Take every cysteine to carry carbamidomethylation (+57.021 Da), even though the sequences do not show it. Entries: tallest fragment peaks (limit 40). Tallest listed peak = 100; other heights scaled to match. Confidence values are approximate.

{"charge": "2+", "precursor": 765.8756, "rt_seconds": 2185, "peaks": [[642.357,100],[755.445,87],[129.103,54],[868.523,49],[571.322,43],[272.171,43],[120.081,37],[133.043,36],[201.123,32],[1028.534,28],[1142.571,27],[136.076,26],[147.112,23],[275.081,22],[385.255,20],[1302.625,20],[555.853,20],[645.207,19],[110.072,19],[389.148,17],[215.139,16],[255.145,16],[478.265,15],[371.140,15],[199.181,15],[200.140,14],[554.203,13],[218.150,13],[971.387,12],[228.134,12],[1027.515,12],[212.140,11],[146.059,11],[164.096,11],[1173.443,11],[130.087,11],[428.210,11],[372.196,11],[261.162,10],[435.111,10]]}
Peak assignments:
y2 +PR 272.171
y3 +L 385.255
y5 +GE 571.322
y6 +A 642.357
y7 +I 755.445
y8 +L 868.523
y11 +CNC 1302.625
b3 +EVC 389.148
y2-NH3 255.145
b3-H2O 371.140
b5-H2O 645.207
a2 201.123
int CN 275.081
int CNC 435.111
immonium C(cam) 133.043
Candidates, best first:
#1 EVCNCLIAGELPR (prob. 0.99)
Modifications: only the fixed ones; Chemical formula: C63H107N19O21S2; Calculated mass: 1529.7330 Da; Explained intensity: 54%; Bonds covered: 8 of 12; Species: Anaerostipes caccae; Neutral mass: 1529.737 Da; Residues whose order the peaks leave open: E1-V2, N4-C5, G9-E10, P12-R13

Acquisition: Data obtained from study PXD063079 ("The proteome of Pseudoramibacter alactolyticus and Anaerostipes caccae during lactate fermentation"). The study's record names Anaerostipes caccae and Pseudoramibacter alactolyticus. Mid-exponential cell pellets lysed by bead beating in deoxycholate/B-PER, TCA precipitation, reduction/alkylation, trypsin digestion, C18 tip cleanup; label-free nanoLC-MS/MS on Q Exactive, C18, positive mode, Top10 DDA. The sample: material: cells; time: mid-exponential phase. The protein sample was treated with trypsin for digestion. The instrument was Q Exactive, and the fragmentation method was HCD.